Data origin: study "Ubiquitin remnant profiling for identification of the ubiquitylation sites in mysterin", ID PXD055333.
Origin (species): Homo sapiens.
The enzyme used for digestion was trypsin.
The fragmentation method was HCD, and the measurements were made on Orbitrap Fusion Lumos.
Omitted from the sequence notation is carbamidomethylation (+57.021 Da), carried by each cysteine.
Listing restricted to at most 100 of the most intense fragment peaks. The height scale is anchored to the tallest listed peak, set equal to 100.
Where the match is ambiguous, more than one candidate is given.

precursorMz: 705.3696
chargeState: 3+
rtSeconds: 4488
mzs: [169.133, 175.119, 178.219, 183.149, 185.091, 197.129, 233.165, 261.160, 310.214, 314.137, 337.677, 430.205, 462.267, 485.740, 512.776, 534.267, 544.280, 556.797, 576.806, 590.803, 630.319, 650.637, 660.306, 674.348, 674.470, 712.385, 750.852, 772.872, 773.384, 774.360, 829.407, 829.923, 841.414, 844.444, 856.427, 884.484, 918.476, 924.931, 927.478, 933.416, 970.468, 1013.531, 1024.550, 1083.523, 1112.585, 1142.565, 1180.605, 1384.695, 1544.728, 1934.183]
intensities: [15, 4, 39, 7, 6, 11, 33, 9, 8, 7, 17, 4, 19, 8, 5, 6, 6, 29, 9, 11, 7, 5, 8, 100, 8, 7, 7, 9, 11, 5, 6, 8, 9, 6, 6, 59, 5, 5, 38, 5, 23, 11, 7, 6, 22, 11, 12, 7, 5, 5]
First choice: FLPVICK[+114.0429]EEPLPDSSLR - very strong, 99%
Modified residues: a diglycine remnant of ubiquitin on K7
Chemical formula: C94H152N24O29S
Theoretical neutral mass: 2113.0878 Da
Share of listed intensity explained: 55%
Bonds covered: 10 of 16
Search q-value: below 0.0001
Source protein: Nuclear factor of activated T-cells, cytoplasmic 4 (NFATC4, Q14934)
Location: 683-699
Order taken from the database: F1-L2, P3-V4, P10-L11, P12-D13, S14-L16
Peak assignments: 169.133 int PV-CO; 175.119 y1; 197.129 int PV; 233.165 a2; 261.160 b2; 310.214 int LPV; 337.677 y6++; 462.267 y4; 674.348 y6; 712.385 b6-H2O; 772.872 y12++; 829.407 y13++; 884.484 y8; 918.476 y15-H2O++; 927.478 y15++; 1013.531 y9; 1142.565 y10; 1384.695 y11; 1544.728 y12